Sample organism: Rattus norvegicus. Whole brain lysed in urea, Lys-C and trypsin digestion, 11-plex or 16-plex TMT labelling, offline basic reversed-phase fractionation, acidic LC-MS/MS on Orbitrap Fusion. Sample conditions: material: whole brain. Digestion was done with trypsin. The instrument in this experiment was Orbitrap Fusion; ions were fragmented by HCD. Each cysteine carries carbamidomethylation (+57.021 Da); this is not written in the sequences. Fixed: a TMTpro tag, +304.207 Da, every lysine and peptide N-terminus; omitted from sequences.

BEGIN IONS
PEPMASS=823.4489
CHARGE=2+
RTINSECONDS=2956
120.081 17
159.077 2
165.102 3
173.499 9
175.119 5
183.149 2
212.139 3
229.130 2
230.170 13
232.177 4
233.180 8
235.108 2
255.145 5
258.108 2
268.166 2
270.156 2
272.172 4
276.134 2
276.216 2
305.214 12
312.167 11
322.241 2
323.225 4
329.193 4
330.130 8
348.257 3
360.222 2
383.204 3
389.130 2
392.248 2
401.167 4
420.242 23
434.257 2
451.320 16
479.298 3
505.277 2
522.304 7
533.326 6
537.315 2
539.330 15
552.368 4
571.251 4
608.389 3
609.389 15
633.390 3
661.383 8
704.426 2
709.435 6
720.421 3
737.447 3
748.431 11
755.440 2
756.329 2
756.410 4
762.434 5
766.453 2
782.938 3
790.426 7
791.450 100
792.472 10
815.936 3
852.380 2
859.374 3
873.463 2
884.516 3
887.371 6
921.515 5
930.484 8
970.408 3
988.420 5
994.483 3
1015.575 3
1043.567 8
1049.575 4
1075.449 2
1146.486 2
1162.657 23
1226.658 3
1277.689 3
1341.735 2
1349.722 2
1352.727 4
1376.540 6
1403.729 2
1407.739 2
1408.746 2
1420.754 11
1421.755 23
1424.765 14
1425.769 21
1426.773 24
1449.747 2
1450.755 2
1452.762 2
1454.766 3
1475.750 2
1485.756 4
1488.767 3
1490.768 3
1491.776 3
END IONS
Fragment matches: 175.119 = y1 | 255.145 = y2-17 | 272.172 = y2 | 305.214 = cleaved tag | 312.167 = y3-17 | 329.193 = y3 | 392.248 = a1 | 420.242 = b1 | 522.304 = y5-17 | 533.326 = b2 | 539.330 = y5 | 633.390 = a3 | 661.383 = b3 | 709.435 = y7 | 762.434 = a4 | 790.426 = b4 | 791.450 = p-64^2+ | 792.472 = y8-64 | 873.463 = b5-64 | 921.515 = y9-64 | 930.484 = b6-64 | 994.483 = b6 | 1043.567 = b7-64 | 1049.575 = y10-64 | 1162.657 = y11-64 | 1226.658 = y11
Candidates, best first:
- DLQEM(+15.99)GIPLGPR [99%]
Modified residues: oxidation on M5
Matched intensity: 44%
Backbone bonds with an ion: 10 of 11
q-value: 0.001